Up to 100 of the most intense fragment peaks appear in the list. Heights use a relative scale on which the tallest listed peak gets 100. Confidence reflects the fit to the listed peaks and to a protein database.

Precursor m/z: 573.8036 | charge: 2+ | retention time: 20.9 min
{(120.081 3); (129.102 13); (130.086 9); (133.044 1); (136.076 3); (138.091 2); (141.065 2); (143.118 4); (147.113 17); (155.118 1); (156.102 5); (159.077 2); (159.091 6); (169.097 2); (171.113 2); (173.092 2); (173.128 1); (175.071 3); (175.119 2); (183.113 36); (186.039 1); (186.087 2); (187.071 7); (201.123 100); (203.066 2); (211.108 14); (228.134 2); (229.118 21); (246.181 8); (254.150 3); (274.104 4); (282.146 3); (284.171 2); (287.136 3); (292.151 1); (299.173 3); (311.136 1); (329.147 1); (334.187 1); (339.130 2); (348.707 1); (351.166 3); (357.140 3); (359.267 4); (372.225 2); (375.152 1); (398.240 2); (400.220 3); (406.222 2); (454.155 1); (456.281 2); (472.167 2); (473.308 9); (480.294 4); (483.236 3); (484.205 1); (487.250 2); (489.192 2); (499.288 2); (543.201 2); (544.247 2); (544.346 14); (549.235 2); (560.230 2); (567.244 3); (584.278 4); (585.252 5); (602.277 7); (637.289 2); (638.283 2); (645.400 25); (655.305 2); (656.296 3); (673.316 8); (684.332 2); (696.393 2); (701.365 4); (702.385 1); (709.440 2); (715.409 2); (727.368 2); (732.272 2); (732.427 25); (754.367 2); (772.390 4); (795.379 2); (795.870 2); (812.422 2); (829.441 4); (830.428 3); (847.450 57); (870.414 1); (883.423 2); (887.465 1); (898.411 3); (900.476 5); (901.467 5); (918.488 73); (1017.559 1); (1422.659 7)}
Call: EVAN(deam)STANLVK (confidence 0.99)
Backbone bonds with an ion: 10 of 10
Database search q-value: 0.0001
Precursor neutral mass: 1145.593 Da
Order taken from the database: none
Identified fragments: 129.10 (y(1)-H2O) | 130.09 (y(1)-NH3) | 143.12 (internal-VA-CO) | 147.11 (y(1)) | 159.08 (internal-AN(deam)-CO) | 171.11 (internal-VA) | 173.09 (internal-TA) | 175.07 (internal-N(deam)S-CO) | 186.09 (internal-AN) | 187.07 (internal-AN(deam)) | 201.12 (a(2)) | 203.07 (internal-N(deam)S) | 211.11 (b(2)-H2O) | 228.13 (internal-NL) | 229.12 (b(2)) | 246.18 (y(2)) | 274.10 (internal-AN(deam)S) | 282.15 (b(3)-H2O) | 287.14 (internal-TAN) | 299.17 (internal-ANL) | 359.27 (y(3)) | 375.15 (internal-AN(deam)ST) | 398.24 (internal-ANLV) | 400.22 (internal-TANL) | 456.28 (y(4)-NH3) | 473.31 (y(4)) | 484.21 (b(5)-H2O) | 544.35 (y(5)) | 585.25 (b(6)-H2O) | 645.40 (y(6)) | 732.43 (y(7)) | 829.44 (y(8)-H2O) | 830.43 (y(8)-NH3) | 847.45 (y(8)) | 883.42 (b(9)-H2O) | 900.48 (y(9)-H2O) | 901.47 (y(9)-NH3) | 918.49 (y(9)) | 1017.56 (y(10))

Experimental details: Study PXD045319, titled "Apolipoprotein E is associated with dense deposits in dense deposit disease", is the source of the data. Organism(s): Homo sapiens. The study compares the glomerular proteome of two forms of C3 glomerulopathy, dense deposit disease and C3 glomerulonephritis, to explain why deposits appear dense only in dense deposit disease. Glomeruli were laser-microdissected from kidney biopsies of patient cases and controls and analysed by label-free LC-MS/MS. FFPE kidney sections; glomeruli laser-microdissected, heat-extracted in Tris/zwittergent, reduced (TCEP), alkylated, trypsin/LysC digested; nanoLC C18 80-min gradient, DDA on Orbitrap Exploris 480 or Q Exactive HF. Sample conditions: material: laser-microdissected glomeruli (FFPE kidney biopsy). The protein sample was treated with trypsin for digestion.